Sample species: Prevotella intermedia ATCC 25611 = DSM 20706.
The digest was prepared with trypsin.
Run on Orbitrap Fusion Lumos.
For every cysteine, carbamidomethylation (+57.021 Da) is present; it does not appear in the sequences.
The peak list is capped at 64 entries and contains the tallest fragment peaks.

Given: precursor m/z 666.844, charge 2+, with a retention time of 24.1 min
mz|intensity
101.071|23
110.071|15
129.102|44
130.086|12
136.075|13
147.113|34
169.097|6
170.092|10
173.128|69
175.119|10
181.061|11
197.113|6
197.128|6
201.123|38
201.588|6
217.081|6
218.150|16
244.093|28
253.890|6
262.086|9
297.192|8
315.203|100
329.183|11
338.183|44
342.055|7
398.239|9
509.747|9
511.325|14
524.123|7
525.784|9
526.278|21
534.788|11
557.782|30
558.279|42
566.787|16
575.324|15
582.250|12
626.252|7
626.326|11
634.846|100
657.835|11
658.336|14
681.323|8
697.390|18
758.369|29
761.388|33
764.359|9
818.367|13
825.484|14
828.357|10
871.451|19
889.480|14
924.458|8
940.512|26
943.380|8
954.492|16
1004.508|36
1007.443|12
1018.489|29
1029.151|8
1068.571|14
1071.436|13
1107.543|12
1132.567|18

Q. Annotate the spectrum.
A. 147.113: y(1), 218.150: y(2), 315.203: y(3), 575.324: y(5), 761.388: y(7), 889.480: y(8), 1004.508: y(9), 1132.567: y(10), 566.787: y(10)^2, 201.123: b(2), 329.183: b(3), 758.369: b(7), 871.451: b(8), 1018.489: b(9), 509.747: b(9)^2, 558.279: b(10)^2, 129.102: y(1)-H2O, 130.086: y(1)-NH3, 297.192: y(3)-H2O, 398.239: y(4)-CH4SO, 511.325: y(5)-CH4SO, 697.390: y(7)-CH4SO, 825.484: y(8)-CH4SO, 940.512: y(9)-CH4SO, 1068.571: y(10)-CH4SO, 534.788: y(10)-CH4SO^2, 557.782: y(10)-H2O^2, 954.492: b(9)-CH4SO, 173.128: a(2), 634.846: precursor-CH4SO^2, 657.835: precursor-H2O^2, 658.336: precursor-NH3^2, 169.097: int(PA), 244.093: int(QD), 101.071: imm. Q

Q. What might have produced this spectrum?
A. SLQDKADLM[+15.9949]PAK (almost certain, 99%)
Looks chimeric with: NM[+15.9949]QDM[+15.9949]VEDYR (2+, m/z 666.76): 175.119: y(1), 262.086: b(2), 338.183: y(2), 582.250: y(4), 681.323: y(5), 828.357: y(6), 943.380: y(7), 1071.436: y(8)